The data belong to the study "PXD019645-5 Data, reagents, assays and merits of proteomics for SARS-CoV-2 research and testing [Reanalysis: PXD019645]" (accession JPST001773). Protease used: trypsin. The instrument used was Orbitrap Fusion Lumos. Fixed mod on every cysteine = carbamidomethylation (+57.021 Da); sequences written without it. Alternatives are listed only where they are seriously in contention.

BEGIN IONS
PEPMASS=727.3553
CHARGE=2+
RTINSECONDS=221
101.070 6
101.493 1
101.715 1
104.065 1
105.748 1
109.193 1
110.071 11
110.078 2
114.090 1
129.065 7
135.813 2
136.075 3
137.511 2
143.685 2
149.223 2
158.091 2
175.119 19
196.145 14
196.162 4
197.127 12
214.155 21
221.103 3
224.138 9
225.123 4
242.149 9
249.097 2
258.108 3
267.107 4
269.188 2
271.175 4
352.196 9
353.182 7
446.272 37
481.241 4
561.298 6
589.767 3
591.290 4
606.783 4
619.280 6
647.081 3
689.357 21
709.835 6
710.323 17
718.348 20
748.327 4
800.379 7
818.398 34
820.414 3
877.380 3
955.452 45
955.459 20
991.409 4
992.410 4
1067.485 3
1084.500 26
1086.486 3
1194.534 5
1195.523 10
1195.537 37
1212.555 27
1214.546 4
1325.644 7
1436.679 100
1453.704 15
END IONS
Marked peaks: 175.119: y1 +R; 446.272: y4 +SAL; 561.298: y5 +D; 689.357: y6 +Q; 818.398: y7 +E; 955.459: y8 +H; 1084.500: y9 +E; 1212.555: y10 +Q; 606.783: y10++; 1325.644: y11 +I; 242.149: b2 +QI; 158.091: y1-NH3; 271.175: y2-NH3; 1195.537: y10-NH3; 224.138: b2-H2O; 225.123: b2-NH3; 352.196: b3-H2O; 353.182: b3-NH3; 481.241: b4-H2O; 619.280: b5-NH3; 748.327: b6-NH3; 991.409: b8-NH3; 101.070: a1; 214.155: a2; 718.348: prec-H2O++; 1453.704: prec; 249.097: int. EH-H2O; 258.108: int. QE; 267.107: int. EH; 110.071: immonium H; 992.410: b8-NH3 isotope
Peptide call: QIQEHEQDSALR
P(correct): 99%
PTMs: none; Calculated mass: 1452.6957 Da; Share of listed intensity explained: 58%; Bonds covered: 9 of 11; Precursor neutral mass: 1452.696 Da; Order not shown by the fragments: S9-L11